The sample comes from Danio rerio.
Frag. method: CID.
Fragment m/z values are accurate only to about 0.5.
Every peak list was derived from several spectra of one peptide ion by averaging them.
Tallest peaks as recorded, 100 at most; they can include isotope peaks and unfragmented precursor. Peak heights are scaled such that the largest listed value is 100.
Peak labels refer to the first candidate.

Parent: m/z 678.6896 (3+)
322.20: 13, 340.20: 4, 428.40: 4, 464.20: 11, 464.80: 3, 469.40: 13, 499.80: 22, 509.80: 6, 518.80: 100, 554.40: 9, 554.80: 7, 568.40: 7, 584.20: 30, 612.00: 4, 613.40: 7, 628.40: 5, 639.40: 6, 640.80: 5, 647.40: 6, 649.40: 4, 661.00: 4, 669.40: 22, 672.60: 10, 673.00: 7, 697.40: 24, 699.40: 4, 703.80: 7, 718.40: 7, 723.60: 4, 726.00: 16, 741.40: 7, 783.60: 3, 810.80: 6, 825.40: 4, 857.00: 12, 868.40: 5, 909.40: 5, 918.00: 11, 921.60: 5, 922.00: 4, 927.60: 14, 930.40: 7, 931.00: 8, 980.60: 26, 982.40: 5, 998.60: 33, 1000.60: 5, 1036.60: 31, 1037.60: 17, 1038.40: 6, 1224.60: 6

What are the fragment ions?
mz,ion
322.20,y2
428.40,b4
464.20,b9²⁺
469.40,y3
499.80,b10²⁺
518.80,y8²⁺
554.40,y9²⁺
584.20,y4
628.40,b6
647.40,y11²⁺
669.40,b13²⁺
697.40,y5
726.00,b14²⁺
741.40,b7
783.60,b15²⁺
857.00,b16²⁺
927.60,b9
980.60,b10-H2O
998.60,b10
1036.60,y8
1037.60,y8 iso1
1224.60,b12

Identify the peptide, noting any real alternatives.
TVVQAEIDAAPELIDFFR
Confidence: very strong